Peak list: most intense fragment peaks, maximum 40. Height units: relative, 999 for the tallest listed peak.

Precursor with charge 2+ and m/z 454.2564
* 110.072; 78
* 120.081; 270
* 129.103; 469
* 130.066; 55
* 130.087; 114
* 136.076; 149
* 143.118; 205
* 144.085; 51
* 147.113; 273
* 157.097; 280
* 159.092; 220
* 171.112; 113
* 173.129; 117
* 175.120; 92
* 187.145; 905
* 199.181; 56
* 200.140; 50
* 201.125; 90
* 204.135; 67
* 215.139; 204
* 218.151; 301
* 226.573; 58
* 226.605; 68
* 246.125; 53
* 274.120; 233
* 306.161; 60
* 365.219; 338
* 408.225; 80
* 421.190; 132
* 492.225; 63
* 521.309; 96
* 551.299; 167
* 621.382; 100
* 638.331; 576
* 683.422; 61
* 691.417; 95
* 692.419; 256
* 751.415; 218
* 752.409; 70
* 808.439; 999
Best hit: VGISWFAK
Estimated confidence: 99%
Modified residues: none | Elemental formula: C45H66N10O10 | Monoisotopic mass: 906.4963 Da | Mass error: +2.1 ppm | Bonds covered: 7 of 7 | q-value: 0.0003 | Measured neutral mass: 906.498 Da
Peak assignments:
* 110.072; 78 unassigned
* 120.081; 270 F immonium
* 129.103; 469 a2
* 130.066; 55 unassigned
* 130.087; 114 y1-17
* 136.076; 149 unassigned
* 143.118; 205 int. GI-28
* 144.085; 51 unassigned
* 147.113; 273 y1
* 157.097; 280 b2
* 159.092; 220 W immonium
* 171.112; 113 int. GI
* 173.129; 117 unassigned
* 175.120; 92 unassigned
* 187.145; 905 unassigned
* 199.181; 56 unassigned
* 200.140; 50 y2-18
* 201.125; 90 y2-17
* 204.135; 67 unassigned
* 215.139; 204 unassigned
* 218.151; 301 y2
* 226.573; 58 unassigned
* 226.605; 68 unassigned
* 246.125; 53 int. SW-28
* 274.120; 233 int. SW
* 306.161; 60 unassigned
* 365.219; 338 y3
* 408.225; 80 unassigned
* 421.190; 132 int. SWF
* 492.225; 63 int. SWFA
* 521.309; 96 unassigned
* 551.299; 167 y4
* 621.382; 100 unassigned
* 638.331; 576 y5
* 683.422; 61 unassigned
* 691.417; 95 unassigned
* 692.419; 256 unassigned
* 751.415; 218 y6
* 752.409; 70 unassigned
* 808.439; 999 y7

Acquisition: The sample was prepared from Arabidopsis thaliana. Sample conditions: strain: Col-0; genotype: wild type; treatment: 15N metabolic labelling. Digestion protease: trypsin. Fragmentation was carried out by HCD, with Orbitrap Exploris 240 as the instrument.